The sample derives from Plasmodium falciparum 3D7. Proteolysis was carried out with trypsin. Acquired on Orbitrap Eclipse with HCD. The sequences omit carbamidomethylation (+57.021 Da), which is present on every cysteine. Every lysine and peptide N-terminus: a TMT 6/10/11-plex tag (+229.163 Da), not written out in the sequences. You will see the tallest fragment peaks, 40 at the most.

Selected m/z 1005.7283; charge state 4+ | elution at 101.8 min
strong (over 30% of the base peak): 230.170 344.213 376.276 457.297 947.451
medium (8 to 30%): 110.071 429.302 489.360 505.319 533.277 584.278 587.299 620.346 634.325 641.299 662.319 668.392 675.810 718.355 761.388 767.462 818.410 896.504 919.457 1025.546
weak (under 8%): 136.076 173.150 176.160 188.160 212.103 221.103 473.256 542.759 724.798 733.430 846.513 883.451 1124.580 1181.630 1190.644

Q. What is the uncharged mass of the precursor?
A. 4018.884 Da, obtained as 4 × (m/z − 1.00728).

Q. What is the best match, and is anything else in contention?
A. SSEEVGEHT[Phospho]NS[Phospho]IINEDINKDQTDIIDEK, almost certain

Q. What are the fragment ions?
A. imm. H 110.07, intact tag 230.17, y1 376.28, y2 505.32, b3 533.28, b8++ 542.76, b9-H3PO4++ 584.28, y3 620.35, a4 634.33, b10-H3PO4++ 641.30, b4 662.32, b11-H3PO4++ 724.80, y4 733.43, b5 761.39, b6 818.41, y5 846.51, a7 919.46, b7 947.45, y15++ 1124.58, y8 1190.64

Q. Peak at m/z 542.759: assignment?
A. m/z 542.759 = b8++; the first 8 residues (SSEEVGEH), charge 2+.